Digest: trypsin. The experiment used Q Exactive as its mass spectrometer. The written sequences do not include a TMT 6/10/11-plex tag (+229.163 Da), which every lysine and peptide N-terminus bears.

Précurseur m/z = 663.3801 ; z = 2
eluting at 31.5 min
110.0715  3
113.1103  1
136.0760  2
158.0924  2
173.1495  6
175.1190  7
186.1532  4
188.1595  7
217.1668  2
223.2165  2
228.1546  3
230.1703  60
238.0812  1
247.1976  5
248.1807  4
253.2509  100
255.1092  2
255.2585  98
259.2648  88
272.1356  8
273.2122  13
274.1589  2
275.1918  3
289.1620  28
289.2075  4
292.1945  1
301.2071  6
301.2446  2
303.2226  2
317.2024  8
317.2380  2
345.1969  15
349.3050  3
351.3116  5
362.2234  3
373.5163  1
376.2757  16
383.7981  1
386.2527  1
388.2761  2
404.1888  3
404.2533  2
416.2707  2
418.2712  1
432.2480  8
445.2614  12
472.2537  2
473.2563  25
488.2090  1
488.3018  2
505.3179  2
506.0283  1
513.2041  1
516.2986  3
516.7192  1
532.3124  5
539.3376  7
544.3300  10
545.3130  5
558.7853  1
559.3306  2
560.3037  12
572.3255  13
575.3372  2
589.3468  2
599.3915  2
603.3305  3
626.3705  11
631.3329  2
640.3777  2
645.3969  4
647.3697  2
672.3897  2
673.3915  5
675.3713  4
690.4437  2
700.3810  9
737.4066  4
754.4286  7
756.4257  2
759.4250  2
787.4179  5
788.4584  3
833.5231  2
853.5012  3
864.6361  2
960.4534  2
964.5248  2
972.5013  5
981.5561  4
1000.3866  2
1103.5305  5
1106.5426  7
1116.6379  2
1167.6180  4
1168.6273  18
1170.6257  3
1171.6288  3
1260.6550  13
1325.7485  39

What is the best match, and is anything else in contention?
1) N[Deamidated]QVQSYK (99%)

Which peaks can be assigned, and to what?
{"y1": 376.2757, "y2": 539.3376, "y3": 626.3705, "y4": 754.4286, "y5": 853.5012, "y6": 981.5561, "b1": 345.1969, "b2": 473.2563, "b3": 572.3255, "b4": 700.3810, "b5": 787.4179, "y4-NH3": 737.4066, "y6-NH3": 964.5248, "a1": 317.2024, "a2": 445.2614, "a3": 544.3300, "a4": 672.3897, "parent": 1325.7485, "immonium Y": 136.0760, "intact tag": 230.1703}

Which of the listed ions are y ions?
y1, y2, y3, y4, y5 and y6.

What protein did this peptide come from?
Provicilin (P02855, Pisum sativum), residues 162 to 168; it is shared, with other genes numbering 2.

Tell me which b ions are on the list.
b1, b2, b3, b4 and b5.

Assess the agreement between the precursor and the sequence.
By calculation the m/z is 663.3769, which means an error of +4.8 ppm.